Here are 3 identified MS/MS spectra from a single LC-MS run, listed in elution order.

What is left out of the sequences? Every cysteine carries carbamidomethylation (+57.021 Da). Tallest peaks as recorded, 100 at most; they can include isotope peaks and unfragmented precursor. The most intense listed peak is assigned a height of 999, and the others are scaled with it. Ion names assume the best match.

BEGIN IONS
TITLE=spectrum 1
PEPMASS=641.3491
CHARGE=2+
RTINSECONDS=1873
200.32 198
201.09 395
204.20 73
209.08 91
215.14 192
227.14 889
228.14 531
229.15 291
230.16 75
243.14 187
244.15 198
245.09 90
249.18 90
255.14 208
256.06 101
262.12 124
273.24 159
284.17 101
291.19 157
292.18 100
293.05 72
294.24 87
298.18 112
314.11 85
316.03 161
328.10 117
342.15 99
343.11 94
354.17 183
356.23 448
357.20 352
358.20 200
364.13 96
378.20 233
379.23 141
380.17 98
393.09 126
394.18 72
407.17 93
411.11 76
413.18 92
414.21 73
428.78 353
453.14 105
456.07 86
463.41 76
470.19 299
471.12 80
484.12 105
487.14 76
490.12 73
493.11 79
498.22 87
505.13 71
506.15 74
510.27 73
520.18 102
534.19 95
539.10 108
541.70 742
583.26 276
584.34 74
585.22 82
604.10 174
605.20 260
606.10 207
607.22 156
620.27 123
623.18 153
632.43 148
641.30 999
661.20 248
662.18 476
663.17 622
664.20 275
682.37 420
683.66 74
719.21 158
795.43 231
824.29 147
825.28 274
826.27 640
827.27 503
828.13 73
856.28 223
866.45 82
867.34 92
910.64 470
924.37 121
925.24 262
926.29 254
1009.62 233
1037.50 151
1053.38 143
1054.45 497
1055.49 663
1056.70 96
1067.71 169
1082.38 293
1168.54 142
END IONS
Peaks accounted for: 255.14 b3-H2O; 273.24 b3; 354.17 b4-H2O; 413.18 y3; 453.14 y4-NH3; 470.19 y4; 471.12 y4 iso1; 487.14 b5; 583.26 y5; 632.43 parent-H2O++; 682.37 y6; 795.43 y7; 910.64 y8; 1009.62 y9
Candidates, best first:
* NGTVDIVIGTHR (0.90)
Modified residues: none
Calculated monoisotopic mass: 1280.6837 Da
Precursor mass error: -0.0 ppm
Bond coverage: 7 of 11
Measured neutral mass: 1280.684 Da
Residues the ladder does not order: N1-T3, T10-R12

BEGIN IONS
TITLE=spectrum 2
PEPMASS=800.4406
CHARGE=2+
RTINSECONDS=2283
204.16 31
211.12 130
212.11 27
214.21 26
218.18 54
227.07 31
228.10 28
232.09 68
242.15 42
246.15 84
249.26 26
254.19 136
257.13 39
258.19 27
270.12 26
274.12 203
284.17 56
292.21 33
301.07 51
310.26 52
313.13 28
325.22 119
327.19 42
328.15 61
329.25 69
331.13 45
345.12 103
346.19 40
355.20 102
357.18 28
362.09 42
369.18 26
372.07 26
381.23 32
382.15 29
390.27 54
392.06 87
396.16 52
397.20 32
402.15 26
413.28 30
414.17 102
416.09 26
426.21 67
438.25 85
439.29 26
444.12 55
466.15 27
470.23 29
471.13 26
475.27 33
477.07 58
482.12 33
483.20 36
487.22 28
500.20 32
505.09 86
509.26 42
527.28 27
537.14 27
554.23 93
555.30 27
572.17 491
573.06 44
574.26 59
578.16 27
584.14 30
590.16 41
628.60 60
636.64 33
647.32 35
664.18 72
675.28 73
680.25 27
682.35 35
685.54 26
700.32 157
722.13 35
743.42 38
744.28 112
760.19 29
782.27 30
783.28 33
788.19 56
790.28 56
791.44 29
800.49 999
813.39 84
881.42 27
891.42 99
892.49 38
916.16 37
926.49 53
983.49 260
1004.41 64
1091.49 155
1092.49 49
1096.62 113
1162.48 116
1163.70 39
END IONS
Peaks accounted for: 211.12 b2; 292.21 b3-H2O; 310.26 b3; 390.27 y3; 438.25 b4; 439.29 b4 iso1; 509.26 b5; 574.26 y5; 790.28 y7; 891.42 y8; 892.49 y8 iso1; 1004.41 y9; 1091.49 y10; 1092.49 y10 iso1; 1162.48 y11
Candidates, best first:
* LPVQASLTSEAISQR (0.99)
Modified residues: none
Calculated monoisotopic mass: 1598.8628 Da
Precursor mass error: +2.4 ppm
Bond coverage: 9 of 14
Measured neutral mass: 1598.867 Da
Residues the ladder does not order: L1-P2, S9-E10, A11-I12, S13-R15

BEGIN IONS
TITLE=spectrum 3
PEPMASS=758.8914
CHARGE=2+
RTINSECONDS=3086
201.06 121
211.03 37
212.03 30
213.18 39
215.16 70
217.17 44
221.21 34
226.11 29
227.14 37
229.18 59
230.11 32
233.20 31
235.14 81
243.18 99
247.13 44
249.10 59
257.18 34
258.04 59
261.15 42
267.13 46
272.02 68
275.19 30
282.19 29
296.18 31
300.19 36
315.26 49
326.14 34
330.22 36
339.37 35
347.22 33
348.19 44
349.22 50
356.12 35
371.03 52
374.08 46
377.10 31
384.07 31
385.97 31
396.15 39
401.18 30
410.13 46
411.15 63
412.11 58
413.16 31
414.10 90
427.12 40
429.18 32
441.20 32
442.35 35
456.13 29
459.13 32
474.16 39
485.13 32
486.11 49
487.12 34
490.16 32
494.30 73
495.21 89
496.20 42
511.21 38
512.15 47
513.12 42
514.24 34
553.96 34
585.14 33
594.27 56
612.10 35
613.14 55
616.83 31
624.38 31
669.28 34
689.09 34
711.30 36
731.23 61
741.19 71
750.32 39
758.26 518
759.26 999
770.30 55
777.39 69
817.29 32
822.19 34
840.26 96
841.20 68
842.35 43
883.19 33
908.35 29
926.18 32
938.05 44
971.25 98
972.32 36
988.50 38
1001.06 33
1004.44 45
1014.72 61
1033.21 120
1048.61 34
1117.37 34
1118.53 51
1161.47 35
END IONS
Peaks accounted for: 215.16 a2; 243.18 b2; 356.12 b3; 385.97 y8++; 442.35 y9++; 485.13 b4-H2O; 612.10 y6; 669.28 y7; 750.32 parent-H2O++; 770.30 y8; 1014.72 y10; 1161.47 y11
Candidates, best first:
* EIIFMITGSGAYSK (0.90)
Modified residues: none
Calculated monoisotopic mass: 1515.7643 Da
Precursor mass error: +2.6 ppm
Bond coverage: 7 of 13
Measured neutral mass: 1515.768 Da
Residues the ladder does not order: E1-I2, S9-K14

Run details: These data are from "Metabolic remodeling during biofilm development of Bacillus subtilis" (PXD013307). Derived from Bacillus subtilis subsp. subtilis NCIB 3610 = ATCC 6051 = DSM 10. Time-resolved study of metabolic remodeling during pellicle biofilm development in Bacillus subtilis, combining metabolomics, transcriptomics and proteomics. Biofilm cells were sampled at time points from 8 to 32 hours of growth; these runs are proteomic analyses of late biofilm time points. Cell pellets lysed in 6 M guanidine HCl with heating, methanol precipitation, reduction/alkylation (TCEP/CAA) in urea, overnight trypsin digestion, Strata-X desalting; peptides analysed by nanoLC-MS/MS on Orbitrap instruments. Sample conditions: strain: NCIB 3610; material: pellicle biofilm cells; time: 32 h. The protease here was trypsin. Fragmented by HCD. Fragment tolerance: 0.5 m/z.